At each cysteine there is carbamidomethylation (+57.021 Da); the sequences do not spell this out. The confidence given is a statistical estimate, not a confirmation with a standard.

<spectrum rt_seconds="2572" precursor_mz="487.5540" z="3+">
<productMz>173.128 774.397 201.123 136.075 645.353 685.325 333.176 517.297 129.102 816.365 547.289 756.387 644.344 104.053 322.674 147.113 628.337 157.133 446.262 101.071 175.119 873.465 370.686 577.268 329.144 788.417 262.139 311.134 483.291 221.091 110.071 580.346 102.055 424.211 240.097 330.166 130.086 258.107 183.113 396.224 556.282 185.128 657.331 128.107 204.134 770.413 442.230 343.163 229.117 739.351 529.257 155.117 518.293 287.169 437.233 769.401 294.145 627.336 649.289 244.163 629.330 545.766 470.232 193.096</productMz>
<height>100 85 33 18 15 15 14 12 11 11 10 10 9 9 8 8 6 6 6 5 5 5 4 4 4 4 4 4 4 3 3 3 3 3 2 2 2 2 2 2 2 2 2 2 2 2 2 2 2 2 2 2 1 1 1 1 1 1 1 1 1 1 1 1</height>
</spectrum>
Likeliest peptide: YGSPTNDM(ox)FEKR
Est. probability: 90%
Calculated monoisotopic mass: 1459.6402 Da | Error: -0.0 ppm | Matched intensity: 9% | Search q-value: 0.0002 | Order taken from the database: P4-K11
Interpreted peaks: immonium E = 102.055 | immonium M = 104.053 | immonium Y = 136.075 | y1 = 175.119 | a2 = 193.096 | b2 = 221.091 | y9²⁺ = 577.268 | y11²⁺ = 649.289
Likely co-fragmented peptide: TVEQAIADK, charge 2, m/z 487.76; its peaks: y1 = 147.113 | b2 = 201.123 | y2 = 262.139 | b3 = 330.166 | y3 = 333.176 | y4 = 446.262 | y5 = 517.297 | y6 = 645.353 | y7 = 774.397 | y8 = 873.465

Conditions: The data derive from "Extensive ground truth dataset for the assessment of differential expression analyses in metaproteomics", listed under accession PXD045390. The proteins had been digested by trypsin. Spectra were recorded on Orbitrap Exploris 480 using HCD fragmentation.